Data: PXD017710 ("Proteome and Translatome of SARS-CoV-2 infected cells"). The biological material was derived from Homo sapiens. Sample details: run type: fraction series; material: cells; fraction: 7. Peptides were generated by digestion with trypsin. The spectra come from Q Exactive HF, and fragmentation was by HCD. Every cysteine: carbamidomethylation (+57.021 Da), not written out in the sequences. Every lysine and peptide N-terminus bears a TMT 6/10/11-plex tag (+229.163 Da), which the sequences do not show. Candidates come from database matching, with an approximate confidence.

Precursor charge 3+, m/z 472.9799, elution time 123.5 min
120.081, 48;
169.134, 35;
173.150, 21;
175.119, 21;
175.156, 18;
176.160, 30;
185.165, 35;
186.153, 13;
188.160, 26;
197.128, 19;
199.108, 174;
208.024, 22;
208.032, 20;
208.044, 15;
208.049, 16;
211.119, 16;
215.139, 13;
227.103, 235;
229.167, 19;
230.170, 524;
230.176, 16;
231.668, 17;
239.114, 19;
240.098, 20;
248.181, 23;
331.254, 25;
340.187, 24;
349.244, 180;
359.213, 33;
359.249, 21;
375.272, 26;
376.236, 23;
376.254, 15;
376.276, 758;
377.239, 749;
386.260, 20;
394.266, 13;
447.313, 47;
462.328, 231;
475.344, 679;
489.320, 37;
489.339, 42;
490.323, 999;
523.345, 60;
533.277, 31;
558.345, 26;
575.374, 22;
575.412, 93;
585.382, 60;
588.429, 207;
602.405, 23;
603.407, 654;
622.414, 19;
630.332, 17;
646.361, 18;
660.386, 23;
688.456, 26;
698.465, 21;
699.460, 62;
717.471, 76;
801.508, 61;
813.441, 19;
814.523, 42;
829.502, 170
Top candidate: FIIPQ[Deamidated]IVK 99%
Mass error: +1.5 ppm
Explained intensity: 85%
Organism: Homo sapiens
Explained peaks:
- imm F, 120.08
- PQ[Deamidated]-28 internal, 199.11
- PQ[Deamidated] internal, 227.10
- tag ion, 230.17
- IPQ[Deamidated] internal, 340.19
- a1, 349.24
- y1-17, 359.25
- y1, 376.28
- b1, 377.24
- a2, 462.33
- y2, 475.34
- b2, 490.32
- a3, 575.41
- y3, 588.43
- b3, 603.41
- y4-18, 699.46
- y4, 717.47
- a5, 801.51
- y5, 814.52
- b5, 829.50